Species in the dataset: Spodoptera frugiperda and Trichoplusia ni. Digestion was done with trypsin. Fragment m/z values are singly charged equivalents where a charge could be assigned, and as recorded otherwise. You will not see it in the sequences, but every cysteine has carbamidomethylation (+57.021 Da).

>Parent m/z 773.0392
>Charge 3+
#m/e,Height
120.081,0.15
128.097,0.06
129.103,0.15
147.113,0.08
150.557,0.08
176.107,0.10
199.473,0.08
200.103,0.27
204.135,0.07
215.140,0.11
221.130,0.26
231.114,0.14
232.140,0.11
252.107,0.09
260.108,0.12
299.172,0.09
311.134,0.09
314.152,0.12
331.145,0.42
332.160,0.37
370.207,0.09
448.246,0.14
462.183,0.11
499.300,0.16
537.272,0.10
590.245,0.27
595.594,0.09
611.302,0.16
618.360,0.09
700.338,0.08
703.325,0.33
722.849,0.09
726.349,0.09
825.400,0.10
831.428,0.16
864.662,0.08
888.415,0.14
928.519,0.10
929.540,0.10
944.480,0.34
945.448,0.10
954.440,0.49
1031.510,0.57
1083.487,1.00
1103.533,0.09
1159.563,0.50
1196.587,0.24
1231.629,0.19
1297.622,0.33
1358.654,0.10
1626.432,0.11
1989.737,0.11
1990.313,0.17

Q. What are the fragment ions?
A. y2 +GR = 232.140; y6 = 618.360; y10 = 944.480; y11 +S = 1031.510; y13 +GA = 1159.563; y15 +QA = 1358.654; b2 +MQ = 260.108; b3 +A = 331.145; b4 +M = 462.183; b5 +Q = 590.245; b6 +I = 703.325; b8 +GQ = 888.415; int AGA = 200.103; int QIG = 299.172; int IGQA = 370.207

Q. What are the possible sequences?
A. MQAMQIGQAQAGASGDPGSSVIGR [firm, 99%]